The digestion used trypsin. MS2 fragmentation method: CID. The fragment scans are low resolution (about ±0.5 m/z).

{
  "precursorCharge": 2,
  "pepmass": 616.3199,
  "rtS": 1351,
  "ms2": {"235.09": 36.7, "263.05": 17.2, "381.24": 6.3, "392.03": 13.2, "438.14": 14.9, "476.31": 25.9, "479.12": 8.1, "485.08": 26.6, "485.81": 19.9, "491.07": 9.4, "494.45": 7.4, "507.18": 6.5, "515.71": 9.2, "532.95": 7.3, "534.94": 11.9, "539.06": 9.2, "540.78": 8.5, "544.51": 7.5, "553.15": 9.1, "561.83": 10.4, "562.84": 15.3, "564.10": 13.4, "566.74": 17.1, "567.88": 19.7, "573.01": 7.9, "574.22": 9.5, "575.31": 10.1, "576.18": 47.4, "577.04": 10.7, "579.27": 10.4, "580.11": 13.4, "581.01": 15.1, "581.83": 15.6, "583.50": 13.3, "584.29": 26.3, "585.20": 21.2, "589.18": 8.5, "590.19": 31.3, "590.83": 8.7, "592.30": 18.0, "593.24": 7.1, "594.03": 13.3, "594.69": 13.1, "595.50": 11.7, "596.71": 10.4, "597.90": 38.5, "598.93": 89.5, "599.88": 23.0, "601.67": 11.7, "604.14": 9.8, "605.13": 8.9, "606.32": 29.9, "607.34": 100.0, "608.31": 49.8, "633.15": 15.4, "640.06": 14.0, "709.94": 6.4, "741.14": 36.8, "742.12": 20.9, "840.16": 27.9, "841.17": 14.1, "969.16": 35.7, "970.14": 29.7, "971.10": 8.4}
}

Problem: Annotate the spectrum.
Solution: 381.24 is y3, 438.14 is y4, 539.06 is y5, 640.06 is y6, 741.14 is y7, 840.16 is y8, 969.16 is y9, 485.08 is y9++, 263.05 is b2, 392.03 is b3, 491.07 is b4, 235.09 is a2, 607.34 is p-H2O++, 742.12 is y7 isotope, 841.17 is y8 isotope

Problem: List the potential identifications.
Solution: YVEVTTTGPHK (prob. 99%)

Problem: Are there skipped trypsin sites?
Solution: It has none.

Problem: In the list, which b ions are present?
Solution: b2, b3 and b4.

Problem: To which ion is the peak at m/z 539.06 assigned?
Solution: For m/z 539.06, the assignment is y5: the last 5 residues (TGPHK), charge 1+.